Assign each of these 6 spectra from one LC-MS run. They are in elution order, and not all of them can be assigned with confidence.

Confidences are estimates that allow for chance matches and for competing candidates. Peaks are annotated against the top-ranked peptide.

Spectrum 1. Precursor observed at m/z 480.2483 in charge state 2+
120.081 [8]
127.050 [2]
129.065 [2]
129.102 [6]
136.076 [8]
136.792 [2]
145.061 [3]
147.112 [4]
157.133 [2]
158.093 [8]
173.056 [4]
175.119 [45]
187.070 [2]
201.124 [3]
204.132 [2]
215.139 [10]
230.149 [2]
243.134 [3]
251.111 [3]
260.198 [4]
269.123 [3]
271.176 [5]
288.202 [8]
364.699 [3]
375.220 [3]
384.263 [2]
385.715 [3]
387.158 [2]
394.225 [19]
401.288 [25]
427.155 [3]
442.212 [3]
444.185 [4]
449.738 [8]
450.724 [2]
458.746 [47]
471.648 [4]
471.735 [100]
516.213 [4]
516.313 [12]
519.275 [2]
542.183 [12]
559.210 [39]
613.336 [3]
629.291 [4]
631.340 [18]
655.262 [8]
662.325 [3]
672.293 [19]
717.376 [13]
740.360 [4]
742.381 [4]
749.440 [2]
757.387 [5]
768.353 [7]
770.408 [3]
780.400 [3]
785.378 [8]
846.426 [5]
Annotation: y1 at 175.12 | y2 at 288.20 | y3 at 401.29 | y4 at 516.31 | y5 at 631.34 | y6(2+) at 394.23 | b1 at 173.06 | b3 at 444.19 | b4 at 559.21 | b5 at 672.29 | b6 at 785.38 | y1-NH3 at 158.09 | y2-NH3 at 271.18 | y3-NH3 at 384.26 | y6-NH3 at 770.41 | y6-NH3(2+) at 385.72 | b3-NH3 at 427.16 | b4-NH3 at 542.18 | b5-NH3 at 655.26 | b6-NH3 at 768.35 | a1 at 145.06 | a6 at 757.39 | parent-NH3(2+) at 471.74
Best candidate: (carb)-ERDDILR
Estimated probability: 0.85
Protein's organism: Homo sapiens; Observed mass: 958.482 Da

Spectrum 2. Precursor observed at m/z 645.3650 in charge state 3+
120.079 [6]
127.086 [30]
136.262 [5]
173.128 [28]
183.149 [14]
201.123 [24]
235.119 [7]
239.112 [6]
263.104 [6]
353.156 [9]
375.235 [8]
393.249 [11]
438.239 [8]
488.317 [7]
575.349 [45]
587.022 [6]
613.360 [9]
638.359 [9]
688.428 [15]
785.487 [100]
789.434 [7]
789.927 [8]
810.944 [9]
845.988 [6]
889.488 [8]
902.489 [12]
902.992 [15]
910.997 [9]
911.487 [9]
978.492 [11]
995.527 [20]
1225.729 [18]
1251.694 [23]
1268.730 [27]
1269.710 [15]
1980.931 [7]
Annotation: y3 at 375.24 | y4 at 488.32 | y5 at 575.35 | y6 at 688.43 | y7 at 785.49 | y7(2+) at 393.25 | y11 at 1268.73 | y14(2+) at 810.94 | y16(2+) at 911.00 | b2 at 201.12 | b9 at 978.49 | y11-NH3 at 1251.69 | y16-NH3(2+) at 902.49 | a2 at 173.13 | int(HP) at 235.12 | int(TH) at 239.11 | int(NTH) at 353.16 | y16-NH3(2+) M+1 at 902.99
Best candidate: LSINTHPSQK(carb)PLSITVR
Estimated probability: 0.65
Other contenders: (carb)-LSINTHPSQKPLSITVR (0.25)
Same sequence; the site is what is uncertain.
Protein's organism: Homo sapiens; Observed mass: 1933.073 Da

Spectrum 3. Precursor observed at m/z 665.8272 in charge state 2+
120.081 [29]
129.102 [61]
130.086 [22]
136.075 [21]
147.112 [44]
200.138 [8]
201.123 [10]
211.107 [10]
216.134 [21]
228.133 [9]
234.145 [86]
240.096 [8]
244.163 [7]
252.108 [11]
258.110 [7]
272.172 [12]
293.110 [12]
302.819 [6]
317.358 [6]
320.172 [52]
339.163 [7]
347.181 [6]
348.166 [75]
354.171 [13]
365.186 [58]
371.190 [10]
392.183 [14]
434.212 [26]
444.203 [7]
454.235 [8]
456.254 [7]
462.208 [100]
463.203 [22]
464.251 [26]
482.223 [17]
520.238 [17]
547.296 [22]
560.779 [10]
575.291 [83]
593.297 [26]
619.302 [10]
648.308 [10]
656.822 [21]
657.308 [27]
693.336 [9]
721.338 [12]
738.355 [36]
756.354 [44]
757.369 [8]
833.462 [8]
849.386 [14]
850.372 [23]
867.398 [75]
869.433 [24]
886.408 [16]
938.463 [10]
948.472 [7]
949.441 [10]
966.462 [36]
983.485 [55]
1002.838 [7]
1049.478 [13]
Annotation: y1 at 147.11 | y2 at 234.15 | y3 at 365.19 | y4 at 464.25 | y5 at 593.30 | y6 at 756.35 | y7 at 869.43 | y8 at 983.49 | y9(2+) at 560.78 | b2 at 211.11 | b3 at 348.17 | b4 at 462.21 | b5 at 575.29 | b6 at 738.36 | b7 at 867.40 | b8 at 966.46 | y1-H2O at 129.10 | y1-NH3 at 130.09 | y2-H2O at 216.13 | b4-H2O at 444.20 | b6-NH3 at 721.34 | b7-H2O at 849.39 | b7-NH3 at 850.37 | b8-NH3 at 949.44 | a3 at 320.17 | a4 at 434.21 | a5 at 547.30 | parent-H2O(2+) at 656.82 | parent-NH3(2+) at 657.31 | int(NL-CO) at 200.14 | int(NL) at 228.13 | int(HN) at 252.11 | int(YE) at 293.11 | int(YEV) at 392.18 | int(NLYE) at 520.24 | Y immonium at 136.08
Best candidate: LN(-nh3)HNLYEVMSK
Estimated probability: 0.75
Observed mass: 1329.640 Da

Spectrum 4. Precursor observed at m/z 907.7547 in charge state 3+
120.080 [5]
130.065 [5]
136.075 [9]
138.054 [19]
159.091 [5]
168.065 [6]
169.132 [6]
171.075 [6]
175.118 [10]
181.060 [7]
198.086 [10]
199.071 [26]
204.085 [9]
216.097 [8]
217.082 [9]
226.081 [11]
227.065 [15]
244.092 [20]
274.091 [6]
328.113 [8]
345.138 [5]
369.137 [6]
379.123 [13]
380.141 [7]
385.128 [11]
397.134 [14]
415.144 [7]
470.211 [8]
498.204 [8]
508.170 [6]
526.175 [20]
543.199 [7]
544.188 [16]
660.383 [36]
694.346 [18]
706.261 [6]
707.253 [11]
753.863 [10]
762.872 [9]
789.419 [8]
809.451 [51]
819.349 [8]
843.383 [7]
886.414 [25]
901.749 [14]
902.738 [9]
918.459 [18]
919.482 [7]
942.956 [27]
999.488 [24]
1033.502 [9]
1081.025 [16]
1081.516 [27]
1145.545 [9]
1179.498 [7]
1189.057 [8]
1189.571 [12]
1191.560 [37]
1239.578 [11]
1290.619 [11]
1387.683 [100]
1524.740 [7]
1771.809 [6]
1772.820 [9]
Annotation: y1 at 175.12 | y5 at 660.38 | y6 at 789.42 | y7 at 918.46 | y8 at 1033.50 | y10 at 1191.56 | y11 at 1290.62 | y12 at 1387.68 | y12(2+) at 694.35 | y13 at 1524.74 | y13(2+) at 762.87 | y15 at 1771.81 | y15(2+) at 886.41 | y16(2+) at 942.96 | y17(2+) at 999.49 | y18(2+) at 1081.03 | y19(2+) at 1145.55 | y20(2+) at 1189.06 | y21(2+) at 1239.58 | b2 at 244.09 | b3 at 345.14 | y13-H2O(2+) at 753.86 | b2-H2O at 226.08 | b2-NH3 at 227.07 | b3-NH3 at 328.11 | b4-NH3 at 415.14 | b5-H2O at 543.20 | b5-NH3 at 544.19 | b6-H2O at 706.26 | b6-NH3 at 707.25 | b7-H2O at 819.35 | b10-H2O at 1179.50 | a2 at 216.10 | parent-H2O(3+) at 901.75 | int(DT-H2O) at 199.07 | int(DT) at 217.08 | int(SC(cam)H) at 385.13 | F immonium at 120.08 | Y immonium at 136.08 | y15 M+1 at 1772.82
Best candidate: QDTSEYIISC(cam)HPVGTDEEPLQFR
Estimated probability: 0.99
Protein's organism: Homo sapiens; Observed mass: 2720.242 Da

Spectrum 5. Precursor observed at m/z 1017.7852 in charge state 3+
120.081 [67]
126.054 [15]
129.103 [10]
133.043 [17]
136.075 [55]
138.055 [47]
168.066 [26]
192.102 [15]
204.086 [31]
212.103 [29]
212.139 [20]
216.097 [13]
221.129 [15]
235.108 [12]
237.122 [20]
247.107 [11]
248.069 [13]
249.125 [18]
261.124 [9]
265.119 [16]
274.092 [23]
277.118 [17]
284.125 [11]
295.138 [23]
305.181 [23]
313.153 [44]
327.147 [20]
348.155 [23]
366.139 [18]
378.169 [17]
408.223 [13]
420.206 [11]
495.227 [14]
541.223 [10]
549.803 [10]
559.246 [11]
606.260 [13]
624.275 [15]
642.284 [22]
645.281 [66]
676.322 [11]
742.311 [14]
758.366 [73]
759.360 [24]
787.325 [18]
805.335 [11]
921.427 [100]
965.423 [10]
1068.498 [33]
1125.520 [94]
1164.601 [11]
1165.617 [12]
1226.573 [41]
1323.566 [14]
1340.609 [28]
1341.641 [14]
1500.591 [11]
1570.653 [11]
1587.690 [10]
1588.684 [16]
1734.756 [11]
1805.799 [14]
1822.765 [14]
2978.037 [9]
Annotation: y3 at 305.18 | y4 at 420.21 | y7 at 645.28 | y8 at 758.37 | y9 at 921.43 | y10 at 1068.50 | y11 at 1125.52 | y12 at 1226.57 | y13 at 1340.61 | y15 at 1587.69 | y16 at 1734.76 | b2 at 265.12 | b5 at 642.28 | b6 at 805.34 | y1-H2O at 129.10 | y13-NH3 at 1323.57 | y14-NH3(2+) at 742.31 | y15-NH3 at 1570.65 | b2-H2O at 247.11 | b3-H2O at 348.16 | b4-H2O at 495.23 | b5-H2O at 624.28 | b6-H2O at 787.33 | a2 at 237.12 | int(PN) at 212.10 | int(NT) at 216.10 | int(TF-CO) at 221.13 | int(SF) at 235.11 | int(SC(cam)) at 248.07 | int(TF) at 249.13 | int(YP) at 261.12 | int(FE) at 277.12 | int(PNT-H2O) at 295.14 | int(PNT) at 313.15 | F immonium at 120.08 | C(cam) immonium at 133.04 | Y immonium at 136.08 | y15 M+1 at 1588.68
Best candidate: YTTFEYPNTISFSC(cam)NTGFYLN(-nh3)GADSAK
Estimated probability: 0.70
Observed mass: 3050.334 Da

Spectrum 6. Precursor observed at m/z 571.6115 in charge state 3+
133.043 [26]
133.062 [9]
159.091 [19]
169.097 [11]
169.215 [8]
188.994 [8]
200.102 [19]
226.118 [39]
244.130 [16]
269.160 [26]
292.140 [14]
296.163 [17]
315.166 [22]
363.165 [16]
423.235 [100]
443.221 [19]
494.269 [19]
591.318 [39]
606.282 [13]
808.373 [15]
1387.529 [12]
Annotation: y2 at 269.16 | y4 at 423.24 | y5 at 494.27 | y6 at 591.32 | y6(2+) at 296.16 | y8 at 808.37 | b2 at 244.13 | b3 at 315.17 | b4 at 443.22 | b5 at 606.28 | b2-H2O at 226.12 | int(PA) at 169.10 | int(AQ) at 200.10 | int(PGH) at 292.14 | int(AQY) at 363.17 | C(cam) immonium at 133.04 | W immonium at 159.09
Best candidate: (carb)-SIAQYWLGC(cam)PAPGHL
Estimated probability: 0.90
Protein's organism: Homo sapiens; Observed mass: 1711.813 Da

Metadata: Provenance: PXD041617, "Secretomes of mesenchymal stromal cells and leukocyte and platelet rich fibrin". The material is from Homo sapiens. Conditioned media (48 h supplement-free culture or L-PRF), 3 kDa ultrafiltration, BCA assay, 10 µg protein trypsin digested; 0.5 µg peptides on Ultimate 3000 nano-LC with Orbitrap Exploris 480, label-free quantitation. Conditions of this sample: material: L-PRF conditioned medium; extract: conditioned medium, 3 kDa ultrafiltration. enzyme=trypsin. Frag. method: HCD.